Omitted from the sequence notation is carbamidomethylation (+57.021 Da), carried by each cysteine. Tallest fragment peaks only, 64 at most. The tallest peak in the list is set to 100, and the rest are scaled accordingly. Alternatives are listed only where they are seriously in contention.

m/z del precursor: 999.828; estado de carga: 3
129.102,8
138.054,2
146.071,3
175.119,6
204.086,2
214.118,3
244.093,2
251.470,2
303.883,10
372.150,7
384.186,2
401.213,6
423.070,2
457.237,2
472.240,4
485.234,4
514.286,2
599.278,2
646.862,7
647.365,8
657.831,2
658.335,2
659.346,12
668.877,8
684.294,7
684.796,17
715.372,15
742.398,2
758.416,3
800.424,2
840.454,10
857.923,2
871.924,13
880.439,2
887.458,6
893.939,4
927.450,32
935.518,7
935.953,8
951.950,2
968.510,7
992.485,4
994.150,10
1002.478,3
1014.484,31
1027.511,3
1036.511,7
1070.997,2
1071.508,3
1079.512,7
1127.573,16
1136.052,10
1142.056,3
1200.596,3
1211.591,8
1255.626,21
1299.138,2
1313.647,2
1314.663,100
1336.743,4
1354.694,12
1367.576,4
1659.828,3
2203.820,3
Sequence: GGEQINKIQQDSGCKVQISPDSGGLPER (prob. 0.99)
PTMs: only the fixed ones; Theoretical neutral mass: 2996.4622 Da; Intensity explained: 48%; Cleavages seen: 16 of 27; Taxon: Homo sapiens; Observed mass: 2996.462 Da
Annotated peaks: 175.119 is y1, 401.213 is y3, 715.372 is y7, 927.450 is y9, 1014.484 is y10, 1127.573 is y11, 1255.626 is y12, 1354.694 is y13, 893.939 is y17(2+), 1079.512 is y20(2+), 1136.052 is y21(2+), 244.093 is b3, 372.150 is b4, 485.234 is b5, 599.278 is b6, 840.454 is b8, 968.510 is b9, 1211.591 is b11, 871.924 is b16(2+), 935.953 is b17(2+), 1142.056 is b21(2+), 1299.138 is b25(2+), 384.186 is y3-NH3, 1070.997 is y20-NH3(2+), 1027.511 is b19-NH3(2+), 457.237 is a5, 994.150 is precursor-NH3(3+)

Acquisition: The material is from Homo sapiens. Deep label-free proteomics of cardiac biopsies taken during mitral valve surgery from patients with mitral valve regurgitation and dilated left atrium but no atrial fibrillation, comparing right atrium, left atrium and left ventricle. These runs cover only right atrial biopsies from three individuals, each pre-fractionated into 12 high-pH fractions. Sample details: material: right atrium biopsy; clinical group: mitral valve regurgitation; fraction: 6. Cleavage enzyme: trypsin. Instrument: Q Exactive (fragmentation by HCD).